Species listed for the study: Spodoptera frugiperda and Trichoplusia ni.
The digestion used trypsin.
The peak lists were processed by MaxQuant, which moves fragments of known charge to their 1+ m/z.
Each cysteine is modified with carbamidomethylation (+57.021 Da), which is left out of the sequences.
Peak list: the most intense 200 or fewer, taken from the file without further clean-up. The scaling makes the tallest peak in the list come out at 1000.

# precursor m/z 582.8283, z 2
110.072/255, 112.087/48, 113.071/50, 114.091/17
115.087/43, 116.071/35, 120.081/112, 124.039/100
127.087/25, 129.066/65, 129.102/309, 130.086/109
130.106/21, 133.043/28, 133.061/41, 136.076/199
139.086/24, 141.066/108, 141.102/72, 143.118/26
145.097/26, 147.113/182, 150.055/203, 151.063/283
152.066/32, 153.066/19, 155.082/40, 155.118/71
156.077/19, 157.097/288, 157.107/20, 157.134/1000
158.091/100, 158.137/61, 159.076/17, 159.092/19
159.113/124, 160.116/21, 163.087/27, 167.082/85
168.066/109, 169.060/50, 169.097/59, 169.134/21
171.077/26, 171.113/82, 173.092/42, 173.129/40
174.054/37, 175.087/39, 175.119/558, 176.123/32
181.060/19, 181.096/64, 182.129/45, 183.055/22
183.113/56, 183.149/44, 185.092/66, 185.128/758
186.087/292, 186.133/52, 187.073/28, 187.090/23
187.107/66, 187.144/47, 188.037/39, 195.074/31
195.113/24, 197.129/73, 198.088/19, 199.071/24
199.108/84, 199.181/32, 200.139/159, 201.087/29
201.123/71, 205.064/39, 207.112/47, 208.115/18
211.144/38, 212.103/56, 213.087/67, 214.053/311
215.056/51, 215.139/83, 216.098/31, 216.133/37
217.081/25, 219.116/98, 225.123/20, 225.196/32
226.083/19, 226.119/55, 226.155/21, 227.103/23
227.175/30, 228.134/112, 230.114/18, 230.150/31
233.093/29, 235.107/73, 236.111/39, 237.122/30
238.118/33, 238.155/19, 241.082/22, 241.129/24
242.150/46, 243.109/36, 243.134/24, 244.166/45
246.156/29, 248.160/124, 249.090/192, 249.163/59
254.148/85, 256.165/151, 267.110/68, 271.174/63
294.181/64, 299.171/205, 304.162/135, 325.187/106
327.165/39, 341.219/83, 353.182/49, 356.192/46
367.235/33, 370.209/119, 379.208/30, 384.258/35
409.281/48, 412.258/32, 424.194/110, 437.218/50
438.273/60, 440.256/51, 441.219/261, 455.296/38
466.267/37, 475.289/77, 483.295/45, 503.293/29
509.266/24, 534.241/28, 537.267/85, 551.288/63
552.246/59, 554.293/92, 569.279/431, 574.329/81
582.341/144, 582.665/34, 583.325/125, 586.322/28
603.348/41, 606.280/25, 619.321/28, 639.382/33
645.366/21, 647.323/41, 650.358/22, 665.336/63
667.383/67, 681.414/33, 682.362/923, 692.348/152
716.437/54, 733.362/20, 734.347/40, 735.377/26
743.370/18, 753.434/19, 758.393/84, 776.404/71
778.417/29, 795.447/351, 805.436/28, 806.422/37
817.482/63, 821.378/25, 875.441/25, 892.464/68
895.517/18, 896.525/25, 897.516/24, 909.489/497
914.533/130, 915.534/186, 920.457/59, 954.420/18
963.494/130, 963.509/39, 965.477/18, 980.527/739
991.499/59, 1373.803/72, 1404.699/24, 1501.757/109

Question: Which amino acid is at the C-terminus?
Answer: Arginine (R)

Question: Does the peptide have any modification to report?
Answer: Modifications to report: none.

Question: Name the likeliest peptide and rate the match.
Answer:
- ALANILQHER (0.99)

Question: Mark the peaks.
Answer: Imm-H at 110.072; Imm-R-NH3 at 112.087; y1-H2O at 157.107; a2 at 157.134; y1-NH3 at 158.091; a2 isotope at 158.137; y1 at 175.119; y1 isotope at 176.123; b2 at 185.128; internal AN at 186.087; b2 isotope at 186.133; internal AN isotope at 187.090; internal IL-CO at 199.181; internal NI-CO at 200.139; internal IL at 227.175; internal NI at 228.134; b3-H2O at 238.155; internal LQ at 242.150; b3 at 256.165; internal HE at 267.110; internal LAN at 299.171; y2 at 304.162; internal NIL at 341.219; b4-NH3 at 353.182; b4 at 370.209; internal LQH at 379.208; internal LANI at 412.258; y3-NH3 at 424.194; y3 at 441.219; a5 at 455.296; b5-NH3 at 466.267; b5 at 483.295; y4 at 569.279; y5-NH3 at 665.336; y5 at 682.362; y6-NH3 at 778.417; y6 at 795.447; y7-NH3 at 892.464; y7 at 909.489; y8-NH3 at 963.494; y8 at 980.527